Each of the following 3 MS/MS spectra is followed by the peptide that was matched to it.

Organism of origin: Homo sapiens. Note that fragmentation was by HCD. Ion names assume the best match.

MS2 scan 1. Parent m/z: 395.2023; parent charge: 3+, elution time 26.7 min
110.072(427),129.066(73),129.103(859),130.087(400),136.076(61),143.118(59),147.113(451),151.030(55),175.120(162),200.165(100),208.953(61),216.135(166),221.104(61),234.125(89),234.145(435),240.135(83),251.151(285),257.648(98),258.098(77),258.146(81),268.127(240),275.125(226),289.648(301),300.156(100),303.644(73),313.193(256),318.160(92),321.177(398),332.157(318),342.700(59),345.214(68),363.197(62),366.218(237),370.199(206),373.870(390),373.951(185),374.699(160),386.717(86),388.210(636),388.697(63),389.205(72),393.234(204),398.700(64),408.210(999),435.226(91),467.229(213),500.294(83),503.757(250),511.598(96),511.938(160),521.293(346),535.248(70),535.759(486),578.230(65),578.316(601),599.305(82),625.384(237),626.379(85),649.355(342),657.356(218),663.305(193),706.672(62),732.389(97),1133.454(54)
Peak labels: y1 at 147.113, y2 at 234.145, y3 at 321.177, y4 at 408.210, y5 at 521.293, y6 at 578.316, y7 at 649.355, y8^2 at 398.700, y9^2 at 467.229, y10^2 at 535.759, b2 at 251.151, b3 at 388.210, b4 at 535.248, b4^2 at 268.127, b5^2 at 303.644, b6 at 663.305, b6^2 at 332.157, b7^2 at 388.697, y1-18 at 129.103, y1-17 at 130.087, y2-18 at 216.135, y8-64 at 732.389, y9-64^2 at 435.226, y10-64^2 at 503.757, b3-18 at 370.199, b6-64 at 599.305, prec-64^3 at 373.870, int. AG at 129.066, int. GLS-18 at 240.135, int. GLS at 258.146, int. HH at 275.125, immonium H at 110.072
Ranking:
* LHHM[Oxidation]AGLSSSK: 99%
Elemental formula: C49H82N16O16S | Precursor mass error: +3.0 ppm | Source protein: Polymerase delta-interacting protein 3 (POLDIP3, Q9BY77) | Residues the ladder does not order: none

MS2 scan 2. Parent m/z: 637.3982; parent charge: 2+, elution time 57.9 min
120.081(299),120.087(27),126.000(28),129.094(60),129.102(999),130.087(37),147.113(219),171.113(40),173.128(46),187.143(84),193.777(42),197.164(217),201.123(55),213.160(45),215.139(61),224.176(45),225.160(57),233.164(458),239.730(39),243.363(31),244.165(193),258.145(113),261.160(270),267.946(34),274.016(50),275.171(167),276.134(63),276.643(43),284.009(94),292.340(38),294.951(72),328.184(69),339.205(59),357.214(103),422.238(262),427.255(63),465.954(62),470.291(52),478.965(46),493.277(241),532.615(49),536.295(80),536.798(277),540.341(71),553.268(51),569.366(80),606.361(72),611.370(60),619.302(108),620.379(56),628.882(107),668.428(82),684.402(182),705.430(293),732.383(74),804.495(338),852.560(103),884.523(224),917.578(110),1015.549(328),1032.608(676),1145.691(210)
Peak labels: y1 at 147.113, y2 at 275.171, y3 at 422.238, y4 at 493.277, y5 at 606.361, y6 at 705.430, y7 at 804.495, y8 at 917.578, y9 at 1032.608, y10 at 1145.691, b3 at 357.214, b4 at 470.291, b5 at 569.366, b6 at 668.428, b8 at 852.560, y1-18 at 129.102, y1-17 at 130.087, y2-17 at 258.145, b2-18 at 224.176, b2-17 at 225.160, b3-18 at 339.205, prec-17^2 at 628.882, int. IV at 213.160, int. FQ at 276.134, int. DIV at 328.184, int. DIVV at 427.255, immonium F at 120.081
Ranking:
* KIDIVVLAFQK: 99%
Elemental formula: C61H104N14O15 | Precursor mass error: +1.0 ppm | Source protein: T-cell surface glycoprotein CD4 (CD4, P01730) | Residues the ladder does not order: none

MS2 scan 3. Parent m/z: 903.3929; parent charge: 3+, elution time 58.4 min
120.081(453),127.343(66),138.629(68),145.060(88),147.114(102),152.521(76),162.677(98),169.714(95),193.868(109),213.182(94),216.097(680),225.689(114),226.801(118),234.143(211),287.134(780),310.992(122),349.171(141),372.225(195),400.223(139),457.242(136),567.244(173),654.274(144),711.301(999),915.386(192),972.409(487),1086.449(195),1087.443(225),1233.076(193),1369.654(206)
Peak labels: y1 at 147.114, y2 at 234.143, y3 at 349.171, y5 at 567.244, y6 at 654.274, y7 at 711.301, y9 at 915.386, y10 at 972.409, y11 at 1086.449, b2 at 145.060, b3 at 216.097, b4 at 287.134, b5 at 400.223, b6 at 457.242, a5 at 372.225, immonium F at 120.081, y11 iso1 at 1087.443
Ranking:
* SGAAIGWGSASNAGSGSGFNGGFGSSMDSK: 90%
Elemental formula: C112H166N34O43S | Precursor mass error: -0.0 ppm | Source protein: TAR DNA-binding protein 43 (TARDBP, Q13148) | Residues the ladder does not order: S1-G2, W7-F19, G22-F23, S26-M27